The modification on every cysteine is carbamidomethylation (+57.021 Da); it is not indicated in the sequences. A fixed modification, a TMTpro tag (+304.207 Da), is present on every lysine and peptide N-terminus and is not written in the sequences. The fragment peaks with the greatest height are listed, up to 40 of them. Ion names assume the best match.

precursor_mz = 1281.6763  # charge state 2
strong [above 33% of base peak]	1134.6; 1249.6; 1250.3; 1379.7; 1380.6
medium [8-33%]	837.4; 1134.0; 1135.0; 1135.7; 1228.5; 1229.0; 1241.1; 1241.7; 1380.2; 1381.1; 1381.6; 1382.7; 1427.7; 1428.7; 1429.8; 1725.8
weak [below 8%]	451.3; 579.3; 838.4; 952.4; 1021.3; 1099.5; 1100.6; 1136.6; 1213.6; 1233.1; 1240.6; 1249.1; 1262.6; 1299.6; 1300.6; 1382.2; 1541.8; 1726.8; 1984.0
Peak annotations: nothing assigned
First choice: unassigned
Neutral mass: 2561.338 Da

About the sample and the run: Derived from Macaca mulatta. Conditions of this sample: run type: fraction series; material: seminal fluid; mixed conditions: pre-THC, moderate THC, heavy THC and post-discontinuation samples plus pooled reference. The sample was digested using trypsin. Measurements were performed with Orbitrap Fusion as the instrument. Fragment tolerance: 0.5 m/z.